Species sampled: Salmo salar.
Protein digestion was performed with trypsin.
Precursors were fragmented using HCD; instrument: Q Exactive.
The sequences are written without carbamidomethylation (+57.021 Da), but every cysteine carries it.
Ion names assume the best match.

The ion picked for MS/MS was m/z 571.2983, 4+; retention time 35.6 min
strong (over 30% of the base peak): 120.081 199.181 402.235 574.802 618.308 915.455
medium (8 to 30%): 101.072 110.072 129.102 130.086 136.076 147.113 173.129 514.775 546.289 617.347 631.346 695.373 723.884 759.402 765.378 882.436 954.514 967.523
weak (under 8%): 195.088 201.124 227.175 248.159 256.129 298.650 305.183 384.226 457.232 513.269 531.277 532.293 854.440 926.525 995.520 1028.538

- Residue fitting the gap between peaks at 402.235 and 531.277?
  The spacing of 129.042 matches glutamate (E), whose residue mass is 129.043.

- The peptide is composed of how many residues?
  21 residues long.

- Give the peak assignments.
  y1 +K = 147.11; y2 +T = 248.16; y3 +G = 305.18; y4 +P = 402.24; y5 +E = 531.28; y6 +S = 618.31; y7 +F = 765.38; b3 +WRN = 457.23; b8 = 954.51; b9++ +H = 546.29; b10++ +G = 574.80; b11++ +I = 631.35; b12++ +Q = 695.37; b13++ +G = 723.88; b14++ +A = 759.40; y1-H2O = 129.10; y1-NH3 = 130.09; y4-H2O = 384.23; y5-H2O = 513.27; a8 = 926.53; internal-SL-CO = 173.13; internal-HG = 195.09; internal-SL = 201.12; internal-PGT = 256.13; imm Q = 101.07; imm H = 110.07; imm F = 120.08

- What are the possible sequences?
  * WRNPSLSIHGIQGAFSEPGTK (confidence 99%)

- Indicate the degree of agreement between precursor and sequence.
  theoretical_mz=571.2974; error=+1.6 ppm.

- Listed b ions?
  b3, b8, b9, b10, b11, b12, b13 and b14.

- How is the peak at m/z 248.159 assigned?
  What appears at m/z 248.159 is y2, namely the last 2 residues (TK), charge 1+.

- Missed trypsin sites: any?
  Uncut after R2; total 1.